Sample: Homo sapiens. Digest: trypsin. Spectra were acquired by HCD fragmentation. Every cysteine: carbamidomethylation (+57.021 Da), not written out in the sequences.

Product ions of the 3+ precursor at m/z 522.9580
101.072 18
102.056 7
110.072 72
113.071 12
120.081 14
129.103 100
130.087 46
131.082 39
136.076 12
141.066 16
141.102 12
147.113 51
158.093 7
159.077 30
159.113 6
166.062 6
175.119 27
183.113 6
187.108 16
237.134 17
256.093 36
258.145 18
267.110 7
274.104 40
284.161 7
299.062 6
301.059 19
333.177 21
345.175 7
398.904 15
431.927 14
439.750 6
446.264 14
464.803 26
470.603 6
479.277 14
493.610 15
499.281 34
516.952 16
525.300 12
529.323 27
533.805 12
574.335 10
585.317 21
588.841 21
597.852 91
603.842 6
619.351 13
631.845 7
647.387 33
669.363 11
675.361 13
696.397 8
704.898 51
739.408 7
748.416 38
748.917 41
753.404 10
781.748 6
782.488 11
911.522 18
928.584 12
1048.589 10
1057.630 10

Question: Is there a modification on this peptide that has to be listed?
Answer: No, none.

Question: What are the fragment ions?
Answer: immonium E (102.056), immonium H (110.072), y1-H2O (129.103), y1-NH3 (130.087), a2 (131.082), b2-H2O (141.066), y1 (147.113), b2 (159.077), VH internal (237.134), b3-H2O (256.093), y2-H2O (258.145), HE internal (267.110), b3 (274.104), y3 (333.177), y11³⁺ (431.927), y4 (446.264), y8²⁺ (464.803), y13³⁺ (499.281), prec-H2O³⁺ (516.952), y9²⁺ (529.323), y10-H2O²⁺ (588.841), y10²⁺ (597.852), y11²⁺ (647.387), y12²⁺ (704.898), y13-H2O²⁺ (739.408), y13²⁺ (748.416), y13²⁺ isotope (748.917), y9 (1057.630)

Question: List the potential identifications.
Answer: ASDVHEVRKVLGEK [0.99]